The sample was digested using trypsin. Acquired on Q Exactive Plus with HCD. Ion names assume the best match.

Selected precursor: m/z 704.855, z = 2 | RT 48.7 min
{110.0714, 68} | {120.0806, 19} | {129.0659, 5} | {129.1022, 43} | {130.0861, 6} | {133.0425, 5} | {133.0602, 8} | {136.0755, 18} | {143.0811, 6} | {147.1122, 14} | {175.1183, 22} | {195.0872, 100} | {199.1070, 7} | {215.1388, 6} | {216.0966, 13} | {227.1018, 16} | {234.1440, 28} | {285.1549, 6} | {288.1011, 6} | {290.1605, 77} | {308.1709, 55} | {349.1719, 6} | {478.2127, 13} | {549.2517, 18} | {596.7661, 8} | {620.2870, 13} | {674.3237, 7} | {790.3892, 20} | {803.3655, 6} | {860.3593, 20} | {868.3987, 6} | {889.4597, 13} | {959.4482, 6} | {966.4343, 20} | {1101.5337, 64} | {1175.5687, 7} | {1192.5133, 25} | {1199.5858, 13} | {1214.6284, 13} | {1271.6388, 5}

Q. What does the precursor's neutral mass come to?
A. Take the m/z, subtract 1.00728, multiply what remains by 2, and you get 1407.695 Da.

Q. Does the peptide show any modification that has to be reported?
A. Negative.

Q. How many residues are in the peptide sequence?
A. Residue count: 14.

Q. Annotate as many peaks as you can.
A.
147.1122,y1
234.1440,y2
349.1719,y3
478.2127,y4
549.2517,y5
620.2870,y6
790.3892,y8
889.4597,y9
1101.5337,y11
1214.6284,y12
1271.6388,y13
195.0872,b2
308.1709,b3
1175.5687,b12
129.1022,y1-H2O
130.0861,y1-NH3
290.1605,b3-H2O
143.0811,int AA
110.0714,imm H

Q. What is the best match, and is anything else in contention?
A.
1. HGLPDVGLAAEDSK (0.99)

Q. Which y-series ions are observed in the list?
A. y1, y2, y3, y4, y5, y6, y8, y9, y11, y12 and y13.

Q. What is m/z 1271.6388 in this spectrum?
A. The peak at m/z 1271.6388 is y13: the last 13 residues (GLPDVGLAAEDSK), charge 1+.

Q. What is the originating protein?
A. SH3 domain-binding protein 2 (SH3BP2, P78314), residues 242 to 255.